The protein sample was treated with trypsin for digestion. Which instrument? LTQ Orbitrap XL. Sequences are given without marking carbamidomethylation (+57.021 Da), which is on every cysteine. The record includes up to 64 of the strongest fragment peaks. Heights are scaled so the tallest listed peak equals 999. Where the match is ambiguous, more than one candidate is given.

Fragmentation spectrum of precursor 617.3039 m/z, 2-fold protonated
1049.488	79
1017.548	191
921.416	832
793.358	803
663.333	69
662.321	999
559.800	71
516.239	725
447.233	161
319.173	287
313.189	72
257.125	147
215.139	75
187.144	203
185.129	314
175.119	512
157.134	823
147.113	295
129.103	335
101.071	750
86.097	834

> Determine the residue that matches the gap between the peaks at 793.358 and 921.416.
A residue mass of 128.059, that of glutamine (Q), matches the observed gap of 128.058.

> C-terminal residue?
Arginine, i.e. R.

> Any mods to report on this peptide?
No, none to report.

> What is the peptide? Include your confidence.
1) ALQQMSQQGSR, very high, 99%

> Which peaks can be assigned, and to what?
[(86.097, "imm L/I"), (101.071, "imm Q"), (157.134, "a2"), (175.119, "y1"), (185.129, "b2"), (257.125, "int. QQ"), (313.189, "b3"), (319.173, "y3"), (447.233, "y4"), (516.239, "y9-H2O++"), (662.321, "y6"), (793.358, "y7"), (921.416, "y8"), (1049.488, "y9")]

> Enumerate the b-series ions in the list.
b2 and b3.